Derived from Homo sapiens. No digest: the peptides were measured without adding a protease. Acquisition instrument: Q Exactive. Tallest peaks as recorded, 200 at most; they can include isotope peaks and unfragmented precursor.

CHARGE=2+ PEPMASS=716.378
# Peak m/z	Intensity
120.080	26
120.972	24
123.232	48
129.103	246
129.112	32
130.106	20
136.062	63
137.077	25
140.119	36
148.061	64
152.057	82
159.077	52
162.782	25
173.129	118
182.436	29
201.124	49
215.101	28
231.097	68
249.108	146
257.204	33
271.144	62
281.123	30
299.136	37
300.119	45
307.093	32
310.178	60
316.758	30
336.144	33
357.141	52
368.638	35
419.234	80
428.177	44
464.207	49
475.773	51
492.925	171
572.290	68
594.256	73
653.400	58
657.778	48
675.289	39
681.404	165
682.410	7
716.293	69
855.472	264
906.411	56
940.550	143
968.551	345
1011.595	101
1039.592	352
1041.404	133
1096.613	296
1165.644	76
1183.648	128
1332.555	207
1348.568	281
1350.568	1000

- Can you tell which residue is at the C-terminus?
  Glutamate, i.e. E.

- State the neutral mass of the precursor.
  1430.741 Da. Working: subtract the proton mass 1.00728 from the m/z, then multiply by 2.

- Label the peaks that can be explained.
  imm. R 129.11
y1 148.06
y2-H2O 231.10
y2 249.11
y3 336.14
b9-H2O(2+) 419.23
b10-H2O(2+) 475.77
b7 681.40
b7 13C 682.41
b9 855.47
b10 968.55
a11 1011.60
b11 1039.59
b12 1096.61
b13-H2O 1165.64
b13 1183.65

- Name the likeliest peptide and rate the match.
  APRSVAVSSIAGSTE [firm, 99%]

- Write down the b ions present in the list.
  b7, b9, b10, b11, b12 and b13.

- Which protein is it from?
  Interleukin-27 receptor subunit alpha (IL27RA, Q6UWB1), residues 322 to 336.